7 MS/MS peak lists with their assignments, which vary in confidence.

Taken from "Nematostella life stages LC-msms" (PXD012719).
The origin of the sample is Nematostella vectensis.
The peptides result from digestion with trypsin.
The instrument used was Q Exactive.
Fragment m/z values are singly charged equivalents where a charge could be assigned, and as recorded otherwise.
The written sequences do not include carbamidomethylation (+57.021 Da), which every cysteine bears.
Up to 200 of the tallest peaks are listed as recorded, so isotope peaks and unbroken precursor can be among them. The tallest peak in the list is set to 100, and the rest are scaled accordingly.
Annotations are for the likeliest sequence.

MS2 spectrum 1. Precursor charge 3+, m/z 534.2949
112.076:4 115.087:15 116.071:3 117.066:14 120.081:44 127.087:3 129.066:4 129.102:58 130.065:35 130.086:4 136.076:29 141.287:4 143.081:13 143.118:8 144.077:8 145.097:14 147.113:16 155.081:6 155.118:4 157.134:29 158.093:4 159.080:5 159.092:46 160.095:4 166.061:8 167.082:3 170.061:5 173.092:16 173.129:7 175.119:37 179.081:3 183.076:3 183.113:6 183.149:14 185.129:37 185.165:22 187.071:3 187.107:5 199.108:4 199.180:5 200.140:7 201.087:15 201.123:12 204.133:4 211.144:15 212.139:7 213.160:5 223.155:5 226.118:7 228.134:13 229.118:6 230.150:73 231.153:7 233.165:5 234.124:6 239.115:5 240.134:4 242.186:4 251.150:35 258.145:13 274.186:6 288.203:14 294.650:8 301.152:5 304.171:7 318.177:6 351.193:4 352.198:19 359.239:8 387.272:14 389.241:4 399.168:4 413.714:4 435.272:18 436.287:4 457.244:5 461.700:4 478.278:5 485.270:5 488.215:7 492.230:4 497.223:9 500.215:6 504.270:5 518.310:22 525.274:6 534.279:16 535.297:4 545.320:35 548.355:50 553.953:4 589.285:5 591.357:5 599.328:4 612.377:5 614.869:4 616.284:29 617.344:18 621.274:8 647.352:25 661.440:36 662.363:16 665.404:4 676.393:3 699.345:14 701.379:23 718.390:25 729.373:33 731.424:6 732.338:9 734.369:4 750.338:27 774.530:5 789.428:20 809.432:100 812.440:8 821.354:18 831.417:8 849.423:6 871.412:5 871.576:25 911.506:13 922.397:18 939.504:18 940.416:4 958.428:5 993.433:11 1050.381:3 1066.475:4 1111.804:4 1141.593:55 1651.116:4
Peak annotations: y1 +R at 175.119 | y2 +V at 274.186 | y3 +I at 387.272 | y4 +M at 518.310 | y5 +E at 647.352 | y6 +A at 718.390 | y7 +A at 789.428 | b2 +QV at 228.134 | b6 at 612.377 | b8 +AE at 812.440 | y1-NH3 at 158.093 | y4-NH3²⁺ at 251.150 | b4-H2O at 436.287 | b7-H2O at 665.404 | a2 at 200.140
Peptide: QVLLSAAEAAEMIVR
Assignment confidence: probable, 90%

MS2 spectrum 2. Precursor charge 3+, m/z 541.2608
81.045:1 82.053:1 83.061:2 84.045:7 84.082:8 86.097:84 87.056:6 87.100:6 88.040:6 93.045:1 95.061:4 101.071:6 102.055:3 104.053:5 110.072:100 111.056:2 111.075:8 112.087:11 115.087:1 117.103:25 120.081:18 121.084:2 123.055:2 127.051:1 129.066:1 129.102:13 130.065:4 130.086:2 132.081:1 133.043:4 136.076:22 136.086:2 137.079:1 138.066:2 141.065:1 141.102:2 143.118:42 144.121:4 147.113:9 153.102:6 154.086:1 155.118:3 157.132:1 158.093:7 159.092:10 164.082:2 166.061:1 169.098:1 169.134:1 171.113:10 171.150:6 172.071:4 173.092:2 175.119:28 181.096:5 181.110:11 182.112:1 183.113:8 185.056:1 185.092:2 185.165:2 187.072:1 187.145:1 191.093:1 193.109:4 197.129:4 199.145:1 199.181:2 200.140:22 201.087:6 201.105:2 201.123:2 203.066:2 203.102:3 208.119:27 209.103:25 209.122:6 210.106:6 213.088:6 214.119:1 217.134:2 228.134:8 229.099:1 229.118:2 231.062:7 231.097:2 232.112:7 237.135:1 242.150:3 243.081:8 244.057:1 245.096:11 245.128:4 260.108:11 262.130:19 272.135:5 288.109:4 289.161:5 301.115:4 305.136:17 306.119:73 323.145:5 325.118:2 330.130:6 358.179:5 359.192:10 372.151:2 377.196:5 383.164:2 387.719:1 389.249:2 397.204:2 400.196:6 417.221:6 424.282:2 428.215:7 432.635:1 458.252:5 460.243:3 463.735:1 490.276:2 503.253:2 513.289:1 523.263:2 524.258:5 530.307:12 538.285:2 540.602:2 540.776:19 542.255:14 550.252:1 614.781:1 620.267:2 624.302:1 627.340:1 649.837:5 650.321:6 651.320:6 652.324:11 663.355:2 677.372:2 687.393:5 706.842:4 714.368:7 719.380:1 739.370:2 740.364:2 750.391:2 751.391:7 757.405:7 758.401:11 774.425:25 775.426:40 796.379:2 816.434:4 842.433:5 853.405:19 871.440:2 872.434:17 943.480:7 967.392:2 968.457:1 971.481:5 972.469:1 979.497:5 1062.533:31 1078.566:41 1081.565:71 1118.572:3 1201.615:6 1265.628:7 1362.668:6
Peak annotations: y1 +R at 175.119 | y3 +AM at 377.196 | y4 +I at 490.276 | y5 +H at 627.340 | y6 +S at 714.368 | y7 +Q at 842.433 | y8²⁺ +Y at 503.253 | y9 +L at 1118.572 | y10 +M[Oxidation] at 1265.628 | y11 +P at 1362.668 | b2 +VC at 260.108 | y1-NH3 at 158.093 | y4-NH3²⁺ at 237.135 | y10-CH4SO at 1201.615 | y10-H2O²⁺ at 624.302 | b10-NH3²⁺ at 614.781 | a2 at 232.112 | internal-PM[Oxidation]L at 358.179 | Imm-Q-NH3 at 84.045 | Imm-L/I at 86.097 | Imm-Q at 101.071 | Imm-M at 104.053 | Imm-H at 110.072 | Imm-R-NH3 at 112.087 | Imm-C(cam) at 133.043 | Imm-Y at 136.076 | Imm-L/I 13C at 87.100 | Imm-H 13C at 111.075 | Imm-Y 13C at 137.079
Peptide: VCPM[Oxidation]LYQSHIAMR
Assignment confidence: confident, 98%

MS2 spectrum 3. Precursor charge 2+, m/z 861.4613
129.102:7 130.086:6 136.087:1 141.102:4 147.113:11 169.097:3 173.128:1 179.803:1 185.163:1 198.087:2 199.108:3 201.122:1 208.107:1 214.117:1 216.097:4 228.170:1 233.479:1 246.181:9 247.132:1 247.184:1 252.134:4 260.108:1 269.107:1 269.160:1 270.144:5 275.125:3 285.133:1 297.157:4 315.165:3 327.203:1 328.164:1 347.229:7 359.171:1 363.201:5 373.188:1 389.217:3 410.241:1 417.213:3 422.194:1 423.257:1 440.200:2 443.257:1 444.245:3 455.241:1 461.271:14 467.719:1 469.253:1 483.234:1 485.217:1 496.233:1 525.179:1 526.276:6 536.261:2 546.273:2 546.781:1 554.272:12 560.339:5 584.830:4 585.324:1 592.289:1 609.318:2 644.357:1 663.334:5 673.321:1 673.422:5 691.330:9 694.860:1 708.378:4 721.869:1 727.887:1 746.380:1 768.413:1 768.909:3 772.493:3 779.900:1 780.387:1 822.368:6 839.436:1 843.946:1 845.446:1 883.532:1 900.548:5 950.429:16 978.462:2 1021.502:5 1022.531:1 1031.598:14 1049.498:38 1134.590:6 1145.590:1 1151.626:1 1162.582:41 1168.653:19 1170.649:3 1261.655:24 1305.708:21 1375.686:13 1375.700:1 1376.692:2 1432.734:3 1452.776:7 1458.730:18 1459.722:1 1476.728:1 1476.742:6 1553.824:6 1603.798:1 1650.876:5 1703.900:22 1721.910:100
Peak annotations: y1 +K at 147.113 | y2 +V at 246.181 | y3 +T at 347.229 | y4 +N at 461.271 | y5 +V at 560.339 | y6 +L at 673.422 | y7 +V at 772.493 | y8 +Q at 900.548 | y9 +M at 1031.598 | y10 +H at 1168.653 | y10²⁺ at 584.830 | y11 +H at 1305.708 | y12 +F at 1452.776 | y13 +T at 1553.824 | y14 +P at 1650.876 | b2 +AP at 169.097 | b3 +T at 270.144 | b4 +F at 417.213 | b5 +H at 554.272 | b6 +H at 691.330 | b7 +M at 822.368 | b8 +Q at 950.429 | b9 +V at 1049.498 | b10 +L at 1162.582 | b11 +V at 1261.655 | b12 +N at 1375.700 | b13 +T at 1476.742 | y1-H2O at 129.102 | y1-NH3 at 130.086 | y2-H2O at 228.170 | y4-H2O at 443.257 | y4-NH3 at 444.245 | y8-NH3 at 883.532 | y10-NH3 at 1151.626 | y11-H2O²⁺ at 644.357 | y13-H2O²⁺ at 768.413 | y13-NH3²⁺ at 768.909 | b3-H2O at 252.134 | b5-H2O at 536.261 | b6-H2O at 673.321 | b13-H2O at 1458.730 | b14-NH3²⁺ at 779.900 | a2 at 141.102 | a4 at 389.217 | a5 at 526.276 | a6 at 663.334 | a9 at 1021.502 | a10 at 1134.590 | precursor at 1721.910 | internal-TV-CO at 173.128 | internal-NT-H2O at 198.087 | internal-PT at 199.108 | internal-TV at 201.122 | internal-VN at 214.117 | internal-NT at 216.097 | internal-HH-CO at 247.132 | internal-MQ at 260.108 | internal-HM at 269.107 | internal-HH at 275.125 | internal-FH at 285.133 | internal-VNT-H2O at 297.157 | internal-VNT at 315.165 | internal-LVN at 327.203 | internal-MQV at 359.171 | internal-FHH at 422.194 | internal-PTFH at 483.234 | internal-HMQV at 496.233 | y2 13C at 247.184 | b12 13C at 1376.692 | b13-H2O 13C at 1459.722
Peptide: APTFHHMQVLVNTVK
Assignment confidence: confident, 99%

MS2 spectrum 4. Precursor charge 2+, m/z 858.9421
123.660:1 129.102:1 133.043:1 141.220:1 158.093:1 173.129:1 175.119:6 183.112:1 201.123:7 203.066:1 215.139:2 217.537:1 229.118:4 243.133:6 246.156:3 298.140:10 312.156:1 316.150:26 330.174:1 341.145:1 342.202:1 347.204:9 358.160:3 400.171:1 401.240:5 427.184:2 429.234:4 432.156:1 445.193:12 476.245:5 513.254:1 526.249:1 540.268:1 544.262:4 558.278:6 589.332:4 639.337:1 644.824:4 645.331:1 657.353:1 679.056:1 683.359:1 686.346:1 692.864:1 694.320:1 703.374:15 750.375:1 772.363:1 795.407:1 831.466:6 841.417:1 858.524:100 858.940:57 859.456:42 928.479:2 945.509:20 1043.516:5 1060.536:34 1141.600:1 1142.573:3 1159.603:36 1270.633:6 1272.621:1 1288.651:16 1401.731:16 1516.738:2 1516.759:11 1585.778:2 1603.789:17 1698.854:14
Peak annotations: y1 +R at 175.119 | y3 +AT at 347.204 | y12 at 1288.651 | y12²⁺ at 644.824 | y13 +L at 1401.731 | y14 +D at 1516.759 | b2 +SL at 201.123 | b3 +D at 316.150 | b4 +L at 429.234 | b5 +D at 544.262 | b11 at 1142.573 | y1-NH3 at 158.093 | y3-NH3 at 330.174 | y12-H2O at 1270.633 | y14-NH3²⁺ at 750.375 | b2-H2O at 183.112 | b3-H2O at 298.140 | b5-H2O at 526.249 | a2 at 173.129 | a4 at 401.240 | precursor²⁺ at 858.940 | internal-LDL at 342.202 | y12²⁺ 13C at 645.331
Peptide: SLDLDGNSILNDLATR
Assignment confidence: probable, 85%
Alternatives: something else - unlikely, 15%

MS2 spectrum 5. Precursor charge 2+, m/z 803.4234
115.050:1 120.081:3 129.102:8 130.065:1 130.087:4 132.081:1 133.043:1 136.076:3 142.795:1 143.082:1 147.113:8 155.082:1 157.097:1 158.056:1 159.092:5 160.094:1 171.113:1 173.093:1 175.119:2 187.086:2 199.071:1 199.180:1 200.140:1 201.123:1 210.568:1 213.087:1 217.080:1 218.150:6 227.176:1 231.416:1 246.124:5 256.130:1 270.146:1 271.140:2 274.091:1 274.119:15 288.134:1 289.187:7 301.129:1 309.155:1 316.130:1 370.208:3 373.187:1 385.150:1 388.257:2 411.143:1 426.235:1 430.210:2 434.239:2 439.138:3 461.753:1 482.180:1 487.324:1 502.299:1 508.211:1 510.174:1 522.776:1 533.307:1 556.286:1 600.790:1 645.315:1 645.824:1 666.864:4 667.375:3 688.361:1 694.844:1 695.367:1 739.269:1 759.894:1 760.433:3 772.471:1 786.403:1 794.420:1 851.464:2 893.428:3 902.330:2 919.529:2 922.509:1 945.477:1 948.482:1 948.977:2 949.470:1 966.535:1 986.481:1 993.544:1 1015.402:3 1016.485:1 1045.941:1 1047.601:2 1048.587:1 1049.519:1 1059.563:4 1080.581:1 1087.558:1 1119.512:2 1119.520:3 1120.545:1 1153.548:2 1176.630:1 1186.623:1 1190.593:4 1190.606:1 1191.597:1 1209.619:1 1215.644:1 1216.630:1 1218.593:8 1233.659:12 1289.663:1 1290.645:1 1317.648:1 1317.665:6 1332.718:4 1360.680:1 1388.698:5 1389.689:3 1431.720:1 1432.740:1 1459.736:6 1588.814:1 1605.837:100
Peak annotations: y1 +K at 147.113 | y2 +A at 218.150 | y3 +A at 289.187 | y4 +V at 388.257 | y5 +V at 487.324 | y7 +RE at 772.471 | y8 +F at 919.529 | y9 +Q at 1047.601 | y10 +E at 1176.630 | y11 +G at 1233.659 | y12 +V at 1332.718 | y12²⁺ at 666.864 | b2 +SW at 274.119 | b3 +V at 373.187 | b4 +G at 430.210 | b9 at 1119.520 | b10 +V at 1218.593 | b11 +V at 1317.665 | b12 +A at 1388.698 | b12²⁺ at 694.844 | b13 +A at 1459.736 | y1-H2O at 129.102 | y1-NH3 at 130.087 | y2-H2O at 200.140 | y2-NH3 at 201.123 | y11-H2O at 1215.644 | y11-NH3 at 1216.630 | b10-H2O²⁺ at 600.790 | a2 at 246.124 | a10 at 1190.593 | a11 at 1289.663 | precursor-H2O²⁺ at 794.420 | precursor at 1605.837 | internal-AA at 143.082 | internal-VG at 157.097 | internal-VA at 171.113 | Imm-F at 120.081 | Imm-W at 159.092 | Imm-W 13C at 160.094 | a10 13C at 1191.597
Peptide: SWVGEQFREVVAAK
Assignment confidence: confident, 99%

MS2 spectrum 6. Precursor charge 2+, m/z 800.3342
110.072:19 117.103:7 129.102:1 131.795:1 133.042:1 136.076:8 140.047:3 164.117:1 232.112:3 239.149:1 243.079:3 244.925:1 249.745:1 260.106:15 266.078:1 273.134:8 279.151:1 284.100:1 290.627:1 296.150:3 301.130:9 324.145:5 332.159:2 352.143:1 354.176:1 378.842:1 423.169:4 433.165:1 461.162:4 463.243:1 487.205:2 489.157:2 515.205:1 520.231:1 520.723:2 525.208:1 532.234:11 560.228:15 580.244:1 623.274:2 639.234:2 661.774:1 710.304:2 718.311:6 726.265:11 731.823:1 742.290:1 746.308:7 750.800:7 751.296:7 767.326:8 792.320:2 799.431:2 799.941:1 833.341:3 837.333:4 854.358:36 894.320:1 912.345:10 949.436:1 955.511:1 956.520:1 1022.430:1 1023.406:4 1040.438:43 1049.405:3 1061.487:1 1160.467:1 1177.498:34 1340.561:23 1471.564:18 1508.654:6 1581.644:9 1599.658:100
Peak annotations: -
Peptide: none found

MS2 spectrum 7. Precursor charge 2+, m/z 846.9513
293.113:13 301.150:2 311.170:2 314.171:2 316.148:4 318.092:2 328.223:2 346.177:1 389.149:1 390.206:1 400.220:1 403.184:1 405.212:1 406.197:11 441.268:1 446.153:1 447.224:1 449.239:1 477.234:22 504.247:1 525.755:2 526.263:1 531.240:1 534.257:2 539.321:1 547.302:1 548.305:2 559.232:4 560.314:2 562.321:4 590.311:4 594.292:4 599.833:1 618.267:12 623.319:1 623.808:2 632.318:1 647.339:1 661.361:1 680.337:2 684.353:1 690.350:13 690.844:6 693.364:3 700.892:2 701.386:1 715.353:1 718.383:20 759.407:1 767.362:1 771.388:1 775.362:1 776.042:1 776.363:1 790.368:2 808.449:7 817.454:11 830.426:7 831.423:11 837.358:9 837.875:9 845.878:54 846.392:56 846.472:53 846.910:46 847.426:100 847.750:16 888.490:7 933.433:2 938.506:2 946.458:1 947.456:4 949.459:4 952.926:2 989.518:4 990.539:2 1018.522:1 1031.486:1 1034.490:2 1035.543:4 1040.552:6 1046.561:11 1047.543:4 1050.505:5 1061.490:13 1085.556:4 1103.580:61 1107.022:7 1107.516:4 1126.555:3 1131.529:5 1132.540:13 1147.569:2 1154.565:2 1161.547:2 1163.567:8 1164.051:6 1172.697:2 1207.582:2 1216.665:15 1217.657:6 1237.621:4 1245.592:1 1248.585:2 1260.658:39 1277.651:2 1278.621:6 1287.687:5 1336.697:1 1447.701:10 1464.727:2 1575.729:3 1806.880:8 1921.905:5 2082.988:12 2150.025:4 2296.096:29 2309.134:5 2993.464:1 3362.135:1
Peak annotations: -
Peptide: none found